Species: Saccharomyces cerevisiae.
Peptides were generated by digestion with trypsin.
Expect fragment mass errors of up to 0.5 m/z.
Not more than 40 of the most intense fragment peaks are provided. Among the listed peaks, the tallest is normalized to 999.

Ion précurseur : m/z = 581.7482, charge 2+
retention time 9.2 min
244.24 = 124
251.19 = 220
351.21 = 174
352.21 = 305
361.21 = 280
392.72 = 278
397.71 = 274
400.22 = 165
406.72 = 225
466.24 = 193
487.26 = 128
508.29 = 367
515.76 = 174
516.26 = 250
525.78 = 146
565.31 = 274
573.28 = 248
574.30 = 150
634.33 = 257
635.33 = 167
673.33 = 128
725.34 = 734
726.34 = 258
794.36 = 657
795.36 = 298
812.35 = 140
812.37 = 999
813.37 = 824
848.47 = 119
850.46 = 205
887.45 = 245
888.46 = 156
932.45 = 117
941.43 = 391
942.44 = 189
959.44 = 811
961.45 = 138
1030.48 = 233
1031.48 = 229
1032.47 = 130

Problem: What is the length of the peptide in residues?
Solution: The peptide is 11 residues long.

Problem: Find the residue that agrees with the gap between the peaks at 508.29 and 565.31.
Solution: With a residue mass of 57.02, glycine (G) matches the gap of 57.02.

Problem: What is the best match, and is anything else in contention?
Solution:
1. LHGAEGC(+57.02)SFAN | 0.99

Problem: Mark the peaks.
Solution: 351.21 = y3+ | 251.19 = b2+ | 508.29 = b5+ | 565.31 = b6+ | 725.34 = b7+ | 812.37 = b8+ | 406.72 = b8++ | 959.44 = b9+ | 1030.48 = b10+ | 515.76 = b10++ | 361.21 = b4-H2O+ | 794.36 = b8-H2O+ | 941.43 = b9-H2O+ | 726.34 = b7+ isotope | 795.36 = b8-H2O+ isotope | 942.44 = b9-H2O+ isotope

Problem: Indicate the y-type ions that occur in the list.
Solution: y3.

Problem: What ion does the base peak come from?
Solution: m/z 812.37 is labelled b8+, which refers to the first 8 residues (LHGAEGCS), charge 1+.